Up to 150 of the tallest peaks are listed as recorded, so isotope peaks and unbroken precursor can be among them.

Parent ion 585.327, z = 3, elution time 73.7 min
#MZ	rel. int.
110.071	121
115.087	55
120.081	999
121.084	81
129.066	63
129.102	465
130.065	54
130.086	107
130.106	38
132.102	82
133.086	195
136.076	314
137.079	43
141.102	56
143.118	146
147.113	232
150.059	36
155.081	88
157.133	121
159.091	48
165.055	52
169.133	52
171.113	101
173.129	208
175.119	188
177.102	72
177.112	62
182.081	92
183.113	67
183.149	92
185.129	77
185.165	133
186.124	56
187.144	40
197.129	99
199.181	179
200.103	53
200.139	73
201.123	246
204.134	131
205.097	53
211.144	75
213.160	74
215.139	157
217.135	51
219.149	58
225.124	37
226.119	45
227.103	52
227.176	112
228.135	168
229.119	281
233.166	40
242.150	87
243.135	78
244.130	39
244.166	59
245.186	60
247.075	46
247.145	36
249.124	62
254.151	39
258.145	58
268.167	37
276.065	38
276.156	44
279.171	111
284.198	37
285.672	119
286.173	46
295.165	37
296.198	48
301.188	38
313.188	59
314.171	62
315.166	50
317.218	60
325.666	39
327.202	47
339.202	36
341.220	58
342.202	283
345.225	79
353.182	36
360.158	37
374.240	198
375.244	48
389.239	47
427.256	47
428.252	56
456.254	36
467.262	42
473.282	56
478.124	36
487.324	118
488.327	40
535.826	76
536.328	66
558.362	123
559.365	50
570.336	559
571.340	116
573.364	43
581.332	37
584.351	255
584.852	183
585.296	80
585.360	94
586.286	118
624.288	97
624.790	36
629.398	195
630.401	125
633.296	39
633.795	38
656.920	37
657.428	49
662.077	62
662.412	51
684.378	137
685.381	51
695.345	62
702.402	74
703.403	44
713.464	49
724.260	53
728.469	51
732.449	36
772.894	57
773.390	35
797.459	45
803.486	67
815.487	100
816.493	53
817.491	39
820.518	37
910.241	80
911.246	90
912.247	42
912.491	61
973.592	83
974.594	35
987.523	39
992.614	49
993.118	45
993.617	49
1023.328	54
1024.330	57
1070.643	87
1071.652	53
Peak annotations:
175.119 y1
345.225 y3
473.282 y4
570.336 y5
285.672 y5(2+)
684.378 y6
797.459 y7
912.491 y8
201.123 b2
428.252 b4
456.254 y4-NH3
183.113 b2-H2O
296.198 b3-H2O
581.332 b6-NH3
173.129 a2
286.173 y5(2+) M+1
571.340 y5 M+1
685.381 y6 M+1
Likeliest peptide: LSLNLGIMDLNPQGLR
Conf.: 0.99
Other contenders: n/a
Chemical formula: C76H132N22O23S
Share of listed intensity explained: 16%
Backbone bonds with an ion: 9 of 15
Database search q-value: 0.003
Order not fixed by the main ion series: L1-S2, L3-N4, L5-M8, G14-L15
Likely interfering peptide: VFSDC(cam)DVIIEAIIEK, 3+, precursor 584.30. Ions: y1 147.113, b2 247.145, y2 276.156, y3 389.239, y5 573.364, y6 702.402, b6 724.260, y7 815.487

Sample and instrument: Enzymatic digestion was performed using trypsin. Fragmentation was carried out by HCD, with Orbitrap Exploris 480 as the instrument.